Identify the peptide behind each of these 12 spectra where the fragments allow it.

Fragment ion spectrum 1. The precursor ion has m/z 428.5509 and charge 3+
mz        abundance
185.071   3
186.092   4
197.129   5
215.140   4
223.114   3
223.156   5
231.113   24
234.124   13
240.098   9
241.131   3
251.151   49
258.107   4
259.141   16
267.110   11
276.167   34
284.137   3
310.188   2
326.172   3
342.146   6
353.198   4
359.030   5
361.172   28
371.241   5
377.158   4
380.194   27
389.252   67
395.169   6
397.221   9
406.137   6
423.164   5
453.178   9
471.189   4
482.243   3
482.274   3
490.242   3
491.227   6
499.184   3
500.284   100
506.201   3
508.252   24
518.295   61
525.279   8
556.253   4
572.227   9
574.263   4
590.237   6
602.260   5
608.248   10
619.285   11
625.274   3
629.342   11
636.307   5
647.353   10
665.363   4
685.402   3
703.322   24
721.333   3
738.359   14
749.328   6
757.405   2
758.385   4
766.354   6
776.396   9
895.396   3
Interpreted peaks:
276.17	y2 +TR
389.25	y3 +L
518.30	y4 +E
665.36	y5 +F
776.40	y6 +Q[Ammonia-loss]
251.15	b2 +IH
380.19	b3 +E
508.25	b4 +Q
619.29	b5 +Q[Ammonia-loss]
766.35	b6 +F
895.40	b7 +E
259.14	y2-17
371.24	y3-18
500.28	y4-18
647.35	y5-18
758.39	y6-18
490.24	b4-18
491.23	b4-17
602.26	b5-17
749.33	b6-17
223.16	a2
738.36	a6
197.13	int LT-18
215.14	int LT
240.10	int QQ[Ammonia-loss]
258.11	int EQ
267.11	int HE
377.16	int HEQ-18
395.17	int HEQ
506.20	int HEQQ[Ammonia-loss]
Peptide: IHEQQ[Ammonia-loss]FELTR (moderate, 75%)

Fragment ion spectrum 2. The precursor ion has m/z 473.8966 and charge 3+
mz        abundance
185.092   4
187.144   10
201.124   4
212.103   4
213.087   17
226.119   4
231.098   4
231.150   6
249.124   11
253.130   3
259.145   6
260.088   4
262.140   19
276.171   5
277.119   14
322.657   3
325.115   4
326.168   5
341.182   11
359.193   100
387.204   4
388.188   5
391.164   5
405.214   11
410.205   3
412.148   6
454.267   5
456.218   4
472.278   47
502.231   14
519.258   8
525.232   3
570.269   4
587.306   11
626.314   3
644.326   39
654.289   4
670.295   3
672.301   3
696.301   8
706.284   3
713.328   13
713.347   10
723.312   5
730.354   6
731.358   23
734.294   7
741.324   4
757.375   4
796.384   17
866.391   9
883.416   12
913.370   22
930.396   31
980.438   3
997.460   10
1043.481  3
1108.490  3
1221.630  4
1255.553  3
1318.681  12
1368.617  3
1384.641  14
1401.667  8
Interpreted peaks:
262.14	y2 +DK
359.19	y3 +P
472.28	y4 +L
587.31	y5 +D
644.33	y6 +G
731.36	y7 +S
276.17	b2 +KF
405.21	b3 +E
519.26	b4 +N
341.18	y3-18
454.27	y4-18
626.31	y6-18
713.35	y7-18
883.42	y9-18
997.46	y10-18
259.15	b2-17
387.20	b3-18
388.19	b3-17
502.23	b4-17
570.27	b5-18
672.30	b6-17
930.40	b9-18
1043.48	b10-18
1255.55	b12-18
185.09	int PD-28
213.09	int PD
249.12	int FE-28
260.09	int SGD
277.12	int FE
391.16	int FEN
Peptide: KFENS[Dehydrated]TSGDLPDK (weak, 60%); or KFENST[Dehydrated]SGDLPDK (very weak, 30%)
Too few site-determining ions to place the modification firmly.
From protein: Coatomer subunit gamma (SEC21, P32074)
Residues: 8-20

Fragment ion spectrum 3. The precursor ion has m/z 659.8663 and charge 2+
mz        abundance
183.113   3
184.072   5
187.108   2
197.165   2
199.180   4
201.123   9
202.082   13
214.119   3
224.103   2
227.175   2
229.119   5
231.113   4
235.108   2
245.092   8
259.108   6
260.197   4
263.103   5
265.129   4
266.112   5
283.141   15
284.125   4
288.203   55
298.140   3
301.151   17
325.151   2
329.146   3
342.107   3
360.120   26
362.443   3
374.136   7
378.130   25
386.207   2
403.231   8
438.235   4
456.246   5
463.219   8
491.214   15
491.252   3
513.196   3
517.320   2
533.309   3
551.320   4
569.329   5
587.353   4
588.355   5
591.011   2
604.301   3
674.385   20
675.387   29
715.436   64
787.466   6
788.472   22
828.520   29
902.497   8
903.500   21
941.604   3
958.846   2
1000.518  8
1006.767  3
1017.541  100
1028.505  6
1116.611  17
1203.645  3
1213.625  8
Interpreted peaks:
260.20	y2 +IK
715.44	y7
828.52	y8 +I
941.60	y9 +L
263.10	b2 +[Formyl]-FS
378.13	b3 +D
491.21	b4 +L
604.30	b5 +I
245.09	b2-18
360.12	b3-18
235.11	a2
463.22	a4
Peptide: [Formyl]-FSDLIGPSTLIK (very weak, 35%)

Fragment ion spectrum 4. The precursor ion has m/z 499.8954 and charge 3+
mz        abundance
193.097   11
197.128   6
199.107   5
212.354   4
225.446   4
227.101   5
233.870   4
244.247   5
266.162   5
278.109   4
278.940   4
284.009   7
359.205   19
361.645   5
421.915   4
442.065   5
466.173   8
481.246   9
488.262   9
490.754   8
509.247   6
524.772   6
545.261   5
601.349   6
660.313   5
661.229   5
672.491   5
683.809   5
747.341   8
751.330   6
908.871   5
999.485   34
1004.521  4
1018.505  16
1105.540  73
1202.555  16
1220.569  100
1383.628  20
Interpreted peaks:
359.21	y3 +SPR
751.33	y7
1018.51	y9 +PR[Methyl]
1105.54	y10 +S
1220.57	y11 +D
1383.63	y12 +Y
278.11	b3 +GGY
747.34	b7
1202.56	y11-18
683.81	y12-17^2
660.31	int PR[Methyl]GGYD
Peptide: GGYDSPR[Methyl]GGYDSPR (very weak, 35%)

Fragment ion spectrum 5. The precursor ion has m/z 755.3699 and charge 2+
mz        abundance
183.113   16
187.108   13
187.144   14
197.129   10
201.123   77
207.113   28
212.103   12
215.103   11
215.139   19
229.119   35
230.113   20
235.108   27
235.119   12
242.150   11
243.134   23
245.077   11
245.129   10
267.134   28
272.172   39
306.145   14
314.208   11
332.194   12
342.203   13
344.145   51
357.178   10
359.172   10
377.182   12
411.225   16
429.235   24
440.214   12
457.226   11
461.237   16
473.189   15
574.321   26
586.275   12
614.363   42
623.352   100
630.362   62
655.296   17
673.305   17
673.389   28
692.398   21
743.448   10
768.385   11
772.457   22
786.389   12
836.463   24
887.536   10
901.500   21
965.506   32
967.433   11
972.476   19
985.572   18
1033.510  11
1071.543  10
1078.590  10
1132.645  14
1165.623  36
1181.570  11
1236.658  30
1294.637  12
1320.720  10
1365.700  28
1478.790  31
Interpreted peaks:
267.13	y2 +TF
201.12	b2 +SL
314.21	b3 +I
429.24	b4 +D
673.31	b6 +ED
786.39	b7 +L
377.18	y3-18
183.11	b2-18
411.23	b4-18
655.30	b6-18
768.39	b7-18
Peptide: SLIDEDLLDTQTF (very strong, 99%)
Modified residues: none
Chemical formula: C66H104N14O26
Mass error: +0.4 ppm
From protein: Nucleoporin NUP49/NSP49 (NUP49, Q02199)
Residues: 338-350
Cleavage: one end was not made by the enzyme

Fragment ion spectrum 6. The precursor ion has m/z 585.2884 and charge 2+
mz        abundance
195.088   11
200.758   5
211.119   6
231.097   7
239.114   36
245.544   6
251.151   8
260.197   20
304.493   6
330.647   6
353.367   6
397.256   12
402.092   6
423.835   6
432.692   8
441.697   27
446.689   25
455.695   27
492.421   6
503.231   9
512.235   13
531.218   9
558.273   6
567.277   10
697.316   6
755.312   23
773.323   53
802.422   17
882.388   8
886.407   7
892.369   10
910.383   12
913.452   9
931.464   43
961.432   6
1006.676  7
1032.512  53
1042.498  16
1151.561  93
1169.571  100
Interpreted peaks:
260.20	y2 +IK
397.26	y3 +H
802.42	y6 +YNQ
931.46	y7 +E
1032.51	y8 +T
239.11	b2 +HT
531.22	b4 +EY
773.32	b6 +NQ
910.38	b7 +H
455.70	b7^2
512.24	b8^2 +I
913.45	y7-18
755.31	b6-18
892.37	b7-18
446.69	b7-18^2
503.23	b8-18^2
211.12	a2
882.39	a7
1169.57	prec
231.10	int TE
251.15	int HI
Peptide: HTEYNQHIK (very strong, 99%)
Modified residues: none
Chemical formula: C51H76N16O16
Mass error: -0.2 ppm
From protein: Nucleoporin NIC96 (NIC96, P34077)
Residues: 391-399
Cleavage: one end was not made by the enzyme

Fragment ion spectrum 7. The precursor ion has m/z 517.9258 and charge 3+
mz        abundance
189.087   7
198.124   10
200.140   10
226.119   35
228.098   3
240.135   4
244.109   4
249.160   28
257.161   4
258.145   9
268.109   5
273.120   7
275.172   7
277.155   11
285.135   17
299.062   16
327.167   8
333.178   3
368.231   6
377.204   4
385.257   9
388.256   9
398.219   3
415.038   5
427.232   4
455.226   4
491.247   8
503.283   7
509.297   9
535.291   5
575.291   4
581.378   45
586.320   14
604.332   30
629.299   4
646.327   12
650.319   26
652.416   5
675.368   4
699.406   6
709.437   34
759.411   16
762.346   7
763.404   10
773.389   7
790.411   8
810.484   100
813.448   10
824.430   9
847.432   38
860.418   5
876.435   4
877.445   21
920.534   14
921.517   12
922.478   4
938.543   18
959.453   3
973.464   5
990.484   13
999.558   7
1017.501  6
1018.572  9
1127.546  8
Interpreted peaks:
275.17	y2 +QK
388.26	y3 +L
503.28	y4 +D
604.33	y5 +T
675.37	y6 +A
876.44	y8 +SN
990.48	y9 +N
1127.55	y10 +H
277.16	b2 +YL
257.16	y2-18
258.15	y2-17
586.32	y5-18
973.46	y9-17
629.30	y11-17^2
249.16	a2
273.12	int SNA
398.22	int LFH
877.45	y8 13C
Peptide: YLFHNSNATDLQK as its M+1 isotope (very strong, 99%)
Modified residues: none
Chemical formula: C69H103N19O22
From protein: Putative glycosyltransferase HOC1 (HOC1, P47124)
Residues: 31-43

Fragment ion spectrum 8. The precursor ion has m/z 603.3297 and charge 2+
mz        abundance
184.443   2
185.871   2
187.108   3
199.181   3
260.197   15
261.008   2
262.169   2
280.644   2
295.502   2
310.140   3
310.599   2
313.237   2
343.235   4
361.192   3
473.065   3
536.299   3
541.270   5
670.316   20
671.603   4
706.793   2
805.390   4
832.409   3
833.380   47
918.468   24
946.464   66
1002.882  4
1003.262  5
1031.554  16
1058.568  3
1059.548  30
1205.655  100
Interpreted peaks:
260.20	y2 +IK
541.27	b4
670.32	b5 +E
833.38	b6 +Y
946.46	b7 +L
1059.55	b8 +I
805.39	a6
918.47	a7
1031.55	a8
1205.66	prec
Peptide: [Formyl]-RLNEEYLIK (weak, 45%)

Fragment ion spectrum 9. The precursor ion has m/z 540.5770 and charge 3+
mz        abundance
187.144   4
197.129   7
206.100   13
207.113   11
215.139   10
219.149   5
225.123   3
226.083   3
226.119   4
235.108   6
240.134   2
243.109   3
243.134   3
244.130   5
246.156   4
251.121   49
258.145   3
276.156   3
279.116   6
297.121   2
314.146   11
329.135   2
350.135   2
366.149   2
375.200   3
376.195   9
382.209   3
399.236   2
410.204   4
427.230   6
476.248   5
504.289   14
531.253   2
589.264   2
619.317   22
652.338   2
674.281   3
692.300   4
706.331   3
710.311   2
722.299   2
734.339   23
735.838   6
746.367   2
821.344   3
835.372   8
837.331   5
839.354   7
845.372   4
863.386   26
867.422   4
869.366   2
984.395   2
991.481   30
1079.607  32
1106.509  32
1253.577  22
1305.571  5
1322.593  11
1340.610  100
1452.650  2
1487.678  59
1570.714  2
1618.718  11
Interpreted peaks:
376.20	y3 +SNR
504.29	y4 +K
619.32	y5 +D
734.34	y6 +D
863.39	y7 +E
991.48	y8 +K
1106.51	y9 +D
1253.58	y10 +F
1340.61	y11 +S
1487.68	y12 +F
279.12	b2 +MF
366.15	b3 +S
845.37	y7-18
1322.59	y11-18
251.12	a2
1618.72	prec
207.11	int FS-28
235.11	int FS
240.13	int KE-18
244.13	int DK
258.15	int KE
350.14	int SFD
Peptide: MFSFDKEDDKSNR as its M+1 isotope (very strong, 99%)
Modified residues: none
Chemical formula: C68H103N19O25S
From protein: Intermembrane lipid transfer protein VPS13 (VPS13, Q07878)
Residues: 2249-2261

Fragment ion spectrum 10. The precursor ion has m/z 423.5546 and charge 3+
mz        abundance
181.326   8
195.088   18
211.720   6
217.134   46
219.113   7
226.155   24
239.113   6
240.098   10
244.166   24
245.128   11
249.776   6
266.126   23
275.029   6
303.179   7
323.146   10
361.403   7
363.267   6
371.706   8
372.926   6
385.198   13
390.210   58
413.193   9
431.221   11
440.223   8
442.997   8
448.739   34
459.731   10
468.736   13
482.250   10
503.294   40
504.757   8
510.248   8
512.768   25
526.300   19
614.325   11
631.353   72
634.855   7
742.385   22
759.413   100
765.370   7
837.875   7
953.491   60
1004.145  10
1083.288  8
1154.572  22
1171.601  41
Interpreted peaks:
303.18	y2 +QR
390.21	y3 +S
503.29	y4 +I
631.35	y5 +Q
759.41	y6 +Q
448.74	y7^2 +H
953.49	y8 +G
512.77	y9^2 +A
1171.60	y10 +F
245.13	b2 +PF
510.25	b5 +AGH
440.22	b8^2 +QQI
614.33	y5-17
742.39	y6-17
468.74	y8-17^2
1154.57	y10-17
431.22	b8-18^2
217.13	a2
482.25	a5
195.09	int GH
219.11	int FA
266.13	int HQ
323.15	int GHQ
413.19	int FAGH
Peptide: PFAGHQQISQR (very strong, 99%)
Modified residues: none
Chemical formula: C55H85N19O16
Mass error: -0.2 ppm
From protein: Uncharacterized protein YMR124W (YMR124W, P39523)
Residues: 362-372

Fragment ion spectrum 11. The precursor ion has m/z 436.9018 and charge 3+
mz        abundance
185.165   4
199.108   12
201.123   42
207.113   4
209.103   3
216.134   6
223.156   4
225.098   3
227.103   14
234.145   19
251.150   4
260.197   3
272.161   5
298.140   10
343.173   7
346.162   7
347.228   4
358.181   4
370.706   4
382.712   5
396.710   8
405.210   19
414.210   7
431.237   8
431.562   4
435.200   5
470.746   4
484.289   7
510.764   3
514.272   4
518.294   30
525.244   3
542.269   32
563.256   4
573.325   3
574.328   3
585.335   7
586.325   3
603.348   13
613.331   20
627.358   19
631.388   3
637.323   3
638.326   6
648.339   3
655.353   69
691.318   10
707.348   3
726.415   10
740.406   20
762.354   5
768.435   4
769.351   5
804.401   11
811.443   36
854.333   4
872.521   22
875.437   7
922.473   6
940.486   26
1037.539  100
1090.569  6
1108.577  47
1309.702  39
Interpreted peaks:
234.15	y2 +SK
347.23	y3 +I
603.35	y5 +QQ
740.41	y6 +H
370.71	y6^2
811.44	y7 +A
940.49	y8 +E
470.75	y8^2
1037.54	y9 +P
1108.58	y10 +A
201.12	b2 +SL
272.16	b3 +A
216.13	y2-18
585.34	y5-18
586.33	y5-17
922.47	y8-18
510.76	y9-17^2
1090.57	y10-18
199.11	int PE-28
209.10	int AH
227.10	int PE
298.14	int APE
435.20	int PEAH
563.26	int PEAHQ
691.32	int PEAHQQ
Peptide: SLAPEAHQQISK (moderate, 75%)

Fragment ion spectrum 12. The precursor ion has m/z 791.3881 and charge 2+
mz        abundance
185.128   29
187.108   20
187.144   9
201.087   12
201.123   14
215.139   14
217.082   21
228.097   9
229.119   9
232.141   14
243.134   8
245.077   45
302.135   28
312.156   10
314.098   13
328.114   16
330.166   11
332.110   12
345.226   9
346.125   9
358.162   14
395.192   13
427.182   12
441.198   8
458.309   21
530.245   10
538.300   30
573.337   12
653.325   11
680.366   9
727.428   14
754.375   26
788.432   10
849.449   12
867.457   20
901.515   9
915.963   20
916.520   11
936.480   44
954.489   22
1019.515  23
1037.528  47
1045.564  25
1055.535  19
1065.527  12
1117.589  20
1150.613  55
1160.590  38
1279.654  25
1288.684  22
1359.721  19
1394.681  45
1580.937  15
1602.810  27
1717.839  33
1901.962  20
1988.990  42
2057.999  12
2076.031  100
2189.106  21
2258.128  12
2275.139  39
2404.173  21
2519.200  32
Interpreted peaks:
788.43	y6
901.52	y7 +L
1117.59	y9 +SE
201.09	b2 +AE
Peptide: AEYTSELVNEWIK (weak, 45%)

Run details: The sample analysed here came from Saccharomyces cerevisiae. The peptides result from digestion with trypsin. The instrument used was Orbitrap Fusion Lumos. The software merged each recognised isotope cluster into one peak at charge 1.